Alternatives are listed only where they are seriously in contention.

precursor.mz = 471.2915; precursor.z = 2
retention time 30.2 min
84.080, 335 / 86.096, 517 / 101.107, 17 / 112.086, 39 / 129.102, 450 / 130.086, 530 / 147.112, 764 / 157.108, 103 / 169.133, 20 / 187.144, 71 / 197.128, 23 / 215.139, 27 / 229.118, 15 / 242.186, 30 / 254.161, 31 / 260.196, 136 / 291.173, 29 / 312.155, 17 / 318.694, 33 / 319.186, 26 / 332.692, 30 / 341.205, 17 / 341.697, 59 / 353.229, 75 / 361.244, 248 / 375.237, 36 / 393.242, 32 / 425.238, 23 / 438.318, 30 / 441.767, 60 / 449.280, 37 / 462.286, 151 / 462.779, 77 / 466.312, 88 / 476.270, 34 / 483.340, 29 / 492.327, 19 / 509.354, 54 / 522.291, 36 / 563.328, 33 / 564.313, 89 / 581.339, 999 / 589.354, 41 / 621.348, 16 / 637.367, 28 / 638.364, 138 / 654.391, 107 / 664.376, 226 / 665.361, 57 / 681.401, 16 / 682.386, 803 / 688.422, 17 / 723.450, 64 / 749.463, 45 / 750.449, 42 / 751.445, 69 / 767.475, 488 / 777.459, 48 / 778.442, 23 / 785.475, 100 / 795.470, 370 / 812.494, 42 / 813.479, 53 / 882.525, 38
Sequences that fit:
#1 RPVLDTLK (confidence 99%)
Modifications: none
Formula: C42H76N12O12
Calculated monoisotopic mass: 940.5706 Da
Error: -2.2 ppm
Intensity explained: 88%
Cleavages seen: 7 of 7
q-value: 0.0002
Organism: Arabidopsis thaliana
Observed mass: 940.568 Da
Order not shown by the fragments: none
Interpreted peaks: 84.080 imm. K-NH3; 86.096 imm. L/I; 101.107 imm. K; 112.086 imm. R-NH3; 129.102 y1-H2O; 130.086 y1-NH3; 147.112 y1; 169.133 int. PV-CO; 187.144 int. TL-CO; 197.128 int. PV; 215.139 int. TL; 229.118 int. LD; 242.186 y2-H2O; 254.161 b2; 260.196 y2; 291.173 b5^2; 332.692 b6-H2O^2; 341.697 b6^2; 353.229 b3; 361.244 y3; 393.242 y7^2; 425.238 int. PVLD; 438.318 a4; 462.286 parent-H2O^2; 462.779 parent-NH3^2; 466.312 b4; 476.270 y4; 563.328 b5-H2O; 564.313 b5-NH3; 581.339 b5; 589.354 y5; 654.391 a6; 664.376 b6-H2O; 665.361 b6-NH3; 682.386 b6; 688.422 y6; 767.475 a7; 777.459 b7-H2O; 778.442 b7-NH3; 785.475 y7; 795.470 b7

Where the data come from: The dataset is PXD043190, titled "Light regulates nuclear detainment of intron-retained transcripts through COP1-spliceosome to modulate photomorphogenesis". Material from Arabidopsis thaliana was analysed. Recorded for this sample: genotype: DCS2 overexpression (YFP tag); treatment: immunoprecipitation bait DCS2 (YFP tag). The sample was digested using trypsin. Mass spectrometer Orbitrap Fusion, fragmentation HCD.